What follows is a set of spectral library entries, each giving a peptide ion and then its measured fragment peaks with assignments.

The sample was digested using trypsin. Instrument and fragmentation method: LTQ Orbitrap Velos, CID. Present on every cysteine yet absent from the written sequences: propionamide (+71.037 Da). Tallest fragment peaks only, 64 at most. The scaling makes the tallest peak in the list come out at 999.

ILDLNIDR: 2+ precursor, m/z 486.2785
157.101	16	?
175.108	20	?
185.074	59	?
199.105	159	?
227.088	163	?
239.081	17	?
260.163	23	?
284.153	17	?
290.104	52	?
342.163	112	?
343.215	10	?
345.225	25	?
351.154	35	?
373.138	14	?
379.170	40	?
394.225	50	?
399.163	16	?
403.227	52	y(3)
414.502	11	?
426.208	11	?
427.279	42	?
428.235	11	?
429.717	40	?
437.400	12	?
441.260	10	?
442.265	16	?
446.266	33	?
450.267	13	?
451.128	17	?
455.297	54	b(4)
456.285	14	?
458.302	45	?
459.183	11	?
463.561	19	?
464.491	24	?
468.239	76	?
469.183	58	?
473.515	15	?
474.563	22	?
477.334	143	?
479.740	12	?
508.177	32	?
514.259	11	?
517.269	131	y(4)
552.187	19	?
569.325	35	b(5)
573.327	27	?
575.297	119	?
627.422	15	?
630.362	124	y(5)
631.459	14	?
654.582	10	?
665.414	20	?
682.416	17	b(6)
688.353	122	?
694.327	15	?
745.368	999	y(6)
757.398	14	?
787.404	274	?
788.514	25	?
797.450	24	b(7)
807.338	17	?
858.460	106	y(7)
859.433	18	?
Confidence in the match: high